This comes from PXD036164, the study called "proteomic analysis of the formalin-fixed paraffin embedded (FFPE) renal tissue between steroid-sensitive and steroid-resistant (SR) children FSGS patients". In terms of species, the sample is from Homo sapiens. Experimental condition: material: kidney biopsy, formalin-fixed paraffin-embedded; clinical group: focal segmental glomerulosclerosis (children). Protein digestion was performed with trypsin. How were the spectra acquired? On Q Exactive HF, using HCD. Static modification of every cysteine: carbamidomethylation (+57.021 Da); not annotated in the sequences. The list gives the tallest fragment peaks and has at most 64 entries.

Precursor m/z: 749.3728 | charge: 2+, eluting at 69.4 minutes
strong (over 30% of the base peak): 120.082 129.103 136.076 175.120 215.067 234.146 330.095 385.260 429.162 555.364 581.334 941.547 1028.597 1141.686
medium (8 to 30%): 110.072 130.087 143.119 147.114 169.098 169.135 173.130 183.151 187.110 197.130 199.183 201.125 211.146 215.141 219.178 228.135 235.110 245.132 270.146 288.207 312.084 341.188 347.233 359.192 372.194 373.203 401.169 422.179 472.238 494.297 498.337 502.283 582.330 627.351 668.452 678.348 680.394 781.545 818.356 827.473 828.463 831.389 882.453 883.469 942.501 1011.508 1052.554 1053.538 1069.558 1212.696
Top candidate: (fo)-DADVQNFVSFISK
Confidence: good
Alternatives: none
Formula: C67H100N16O23
Precursor error: +10.9 ppm
Backbone bonds with an ion: 10 of 12
Species: Homo sapiens
Neutral mass: 1496.731 Da
Stretches of unproven order: D1-A2, Q5-N6
Identified fragments: 120.082 (Imm-F) | 129.103 (y1-H2O) | 130.087 (y1-NH3) | 147.114 (y1) | 215.067 (b2) | 234.146 (y2) | 312.084 (b3-H2O) | 330.095 (b3) | 347.233 (y3) | 401.169 (a4) | 429.162 (b4) | 494.297 (y4) | 581.334 (y5) | 680.394 (y6) | 827.473 (y7) | 1052.554 (y9-NH3) | 1069.558 (y9)